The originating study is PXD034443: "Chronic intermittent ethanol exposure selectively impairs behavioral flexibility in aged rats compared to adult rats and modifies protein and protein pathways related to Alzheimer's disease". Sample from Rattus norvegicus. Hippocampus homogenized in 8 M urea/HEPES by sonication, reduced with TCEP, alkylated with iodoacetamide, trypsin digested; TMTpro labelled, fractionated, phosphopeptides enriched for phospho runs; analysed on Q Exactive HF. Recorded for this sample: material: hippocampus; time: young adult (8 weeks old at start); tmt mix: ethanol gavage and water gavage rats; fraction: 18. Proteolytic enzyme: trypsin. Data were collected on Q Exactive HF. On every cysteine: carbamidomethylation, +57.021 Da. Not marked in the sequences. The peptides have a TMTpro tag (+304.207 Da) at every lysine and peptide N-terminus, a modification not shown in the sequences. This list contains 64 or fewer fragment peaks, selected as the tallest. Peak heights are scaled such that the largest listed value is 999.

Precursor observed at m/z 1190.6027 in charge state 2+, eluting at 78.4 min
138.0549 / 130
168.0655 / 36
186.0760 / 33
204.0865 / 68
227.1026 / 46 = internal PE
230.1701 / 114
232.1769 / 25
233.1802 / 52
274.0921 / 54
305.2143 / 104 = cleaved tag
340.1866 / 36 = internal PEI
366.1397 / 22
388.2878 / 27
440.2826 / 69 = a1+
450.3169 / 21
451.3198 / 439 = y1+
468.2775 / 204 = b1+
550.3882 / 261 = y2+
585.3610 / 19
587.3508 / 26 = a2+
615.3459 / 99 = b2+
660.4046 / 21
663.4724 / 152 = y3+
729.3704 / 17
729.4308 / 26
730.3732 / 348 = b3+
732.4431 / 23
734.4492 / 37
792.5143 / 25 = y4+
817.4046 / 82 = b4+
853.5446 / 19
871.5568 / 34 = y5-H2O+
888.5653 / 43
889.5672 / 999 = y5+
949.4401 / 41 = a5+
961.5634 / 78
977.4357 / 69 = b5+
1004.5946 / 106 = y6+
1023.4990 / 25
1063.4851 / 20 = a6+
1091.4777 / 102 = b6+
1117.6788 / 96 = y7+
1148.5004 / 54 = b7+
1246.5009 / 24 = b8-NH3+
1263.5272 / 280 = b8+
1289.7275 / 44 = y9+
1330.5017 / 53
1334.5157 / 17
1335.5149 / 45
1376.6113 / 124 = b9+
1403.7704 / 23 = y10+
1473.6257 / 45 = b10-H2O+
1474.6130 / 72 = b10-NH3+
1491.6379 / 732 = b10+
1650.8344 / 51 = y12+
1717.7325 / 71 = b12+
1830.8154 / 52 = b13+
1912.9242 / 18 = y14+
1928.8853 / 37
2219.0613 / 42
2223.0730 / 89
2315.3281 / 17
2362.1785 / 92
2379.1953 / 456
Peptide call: YFDSCNGDLDPEIVK
Certainty: 0.99
Lower-ranked matches: none
Calculated mass: 2379.1914 Da
Matched intensity: 74%
Bond coverage: 14 of 14
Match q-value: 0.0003
Source protein: Cyclin-dependent kinase 5 (Cdk5, Q03114)
Protein positions: 90-104
Species: Rattus norvegicus